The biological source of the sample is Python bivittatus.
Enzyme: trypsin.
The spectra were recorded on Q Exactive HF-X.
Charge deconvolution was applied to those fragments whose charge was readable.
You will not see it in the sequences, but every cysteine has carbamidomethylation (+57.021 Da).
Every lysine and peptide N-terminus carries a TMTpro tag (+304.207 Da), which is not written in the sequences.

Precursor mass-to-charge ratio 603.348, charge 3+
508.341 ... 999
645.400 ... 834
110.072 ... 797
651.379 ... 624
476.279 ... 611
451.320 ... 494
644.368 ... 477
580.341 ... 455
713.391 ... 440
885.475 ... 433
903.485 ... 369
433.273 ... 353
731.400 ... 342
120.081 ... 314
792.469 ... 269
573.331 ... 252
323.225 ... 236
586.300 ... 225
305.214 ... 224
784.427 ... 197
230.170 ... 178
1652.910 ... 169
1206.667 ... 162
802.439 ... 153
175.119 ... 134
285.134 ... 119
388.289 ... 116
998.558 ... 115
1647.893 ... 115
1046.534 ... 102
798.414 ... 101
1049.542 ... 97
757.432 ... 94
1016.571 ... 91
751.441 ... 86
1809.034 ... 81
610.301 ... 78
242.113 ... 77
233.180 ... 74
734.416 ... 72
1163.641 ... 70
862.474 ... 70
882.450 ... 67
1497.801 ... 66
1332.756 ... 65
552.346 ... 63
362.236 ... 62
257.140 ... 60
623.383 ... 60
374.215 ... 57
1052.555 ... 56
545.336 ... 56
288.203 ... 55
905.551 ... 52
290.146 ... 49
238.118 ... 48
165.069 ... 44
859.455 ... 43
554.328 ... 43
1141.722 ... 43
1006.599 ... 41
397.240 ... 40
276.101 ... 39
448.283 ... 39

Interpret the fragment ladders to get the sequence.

The precursor has m/z 603.348 and charge 3+, which gives a neutral mass of 1807.022 Da.

y series read C-terminus first; origin at water plus a proton (19.018):
y1 451.320: +432.302 = K(+304.21)
y2 508.341: +57.021 = G
y3 645.400: +137.059 = H
y4 792.469: +147.069 = F
y5 905.551: +113.082 = L/I
y6 1006.599: +101.048 = T
y? 1332.756: +326.157 = a gap, not read here
Gap between the last y ion and the whole peptide (MH+): 475.27 = maybe G + N, after taking off the terminal +304.21; order not shown

Beginning at a proton (1.007), read the b ions from the N-terminus:
b1 362.236: +361.229 = G with the terminal +304.21
b2 476.279: +114.043 = N
b3 573.331: +97.052 = P
b4 644.368: +71.037 = A
b5 731.400: +87.032 = S
b6 802.439: +71.039 = A
b7 903.485: +101.046 = T
b8 1016.571: +113.086 = L/I
b9 1163.641: +147.070 = F
The gap from the last b ion to the whole peptide (MH+, less water) is 626.38, which corresponds to a gap, not read here

Result: GNPASATIFHGK, 1807.024 Da (calculated). These steps cannot tell L from I.

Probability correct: 99%
Explained peaks: 451.320: y1+; 508.341: y2+; 645.400: y3+; 792.469: y4+; 905.551: y5+; 1006.599: y6+; 1332.756: y10+; 362.236: b1+; 476.279: b2+; 573.331: b3+; 644.368: b4+; 731.400: b5+; 802.439: b6+; 903.485: b7+; 1016.571: b8+; 1163.641: b9+; 713.391: b5-H2O+; 784.427: b6-H2O+; 885.475: b7-H2O+; 998.558: b8-H2O+; 448.283: a2+; 545.336: a3+; 257.140: internal FH-CO; 285.134: internal FH; 110.072: imm(H); 120.081: imm(F); 305.214: whole tag